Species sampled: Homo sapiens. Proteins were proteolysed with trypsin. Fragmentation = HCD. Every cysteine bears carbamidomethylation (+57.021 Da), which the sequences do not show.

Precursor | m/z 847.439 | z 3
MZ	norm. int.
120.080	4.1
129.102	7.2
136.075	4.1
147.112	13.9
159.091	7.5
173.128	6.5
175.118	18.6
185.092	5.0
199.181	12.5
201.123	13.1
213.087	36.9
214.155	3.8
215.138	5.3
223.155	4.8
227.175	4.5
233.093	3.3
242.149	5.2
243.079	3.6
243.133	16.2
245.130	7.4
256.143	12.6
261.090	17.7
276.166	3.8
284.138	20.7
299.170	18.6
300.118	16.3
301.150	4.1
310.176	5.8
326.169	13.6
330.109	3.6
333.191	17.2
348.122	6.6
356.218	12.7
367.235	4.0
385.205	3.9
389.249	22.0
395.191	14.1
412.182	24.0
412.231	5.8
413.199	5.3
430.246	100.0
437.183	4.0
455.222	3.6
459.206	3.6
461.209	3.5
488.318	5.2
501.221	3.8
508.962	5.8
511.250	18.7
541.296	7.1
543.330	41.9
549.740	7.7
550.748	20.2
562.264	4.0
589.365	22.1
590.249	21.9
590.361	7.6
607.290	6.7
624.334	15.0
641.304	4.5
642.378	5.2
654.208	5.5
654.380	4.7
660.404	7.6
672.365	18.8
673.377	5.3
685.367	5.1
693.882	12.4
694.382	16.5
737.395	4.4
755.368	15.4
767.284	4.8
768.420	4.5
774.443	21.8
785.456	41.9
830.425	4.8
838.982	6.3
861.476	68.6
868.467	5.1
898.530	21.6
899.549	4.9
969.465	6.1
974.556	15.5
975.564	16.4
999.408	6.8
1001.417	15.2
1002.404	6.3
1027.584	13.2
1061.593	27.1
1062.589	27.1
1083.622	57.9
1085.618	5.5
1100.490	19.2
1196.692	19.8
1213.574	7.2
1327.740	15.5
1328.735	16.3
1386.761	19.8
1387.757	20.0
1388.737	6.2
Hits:
* MESLEPDAQVLMLGQILELPWK (firm, 99%)
Modifications: none
Molecular formula: C115H186N26O34S2
Monoisotopic mass: 2539.3066 Da
Share of listed intensity explained: 49%
Cleavages seen: 16 of 21
Protein's organism: Homo sapiens
Measured neutral mass: 2539.295 Da
Residues the ladder does not order: M1-E2, P6-Q9, G14-Q15
Explained peaks:
| m/z | ion |
|---|---|
| 430.246 | y3 |
| 861.476 | y15-17^2+ |
| 1083.622 | y9 |
| 543.330 | y4 |
| 785.456 | y6 |
| 412.182 | int(PDAQ) |
| 590.249 | b5 |
| 898.530 | y7 |
| 1196.692 | y10 |
| 1100.490 | b10 |
| 672.365 | y5 |
| 511.250 | int(PDAQV) |
| 299.170 | int(AQV) |
| 261.090 | b2 |
| 333.191 | y2 |
| 1328.735 | y11 13C |
| 1327.740 | y11 |
| 1001.417 | b9 |
| 624.334 | int(PDAQVL) |
| 147.112 | y1 |
| 356.218 | int(ILE) |
| 159.091 | W immonium |
| 129.102 | y1-18 |
| 1213.574 | b11 |
| 348.122 | b3 |
| 412.231 | y3-18 |
| 768.420 | y6-17 |
| 243.079 | b2-18 |
| 330.109 | b3-18 |
| 459.206 | int(ESLE) |
| 461.209 | b4 |
| 233.093 | a2 |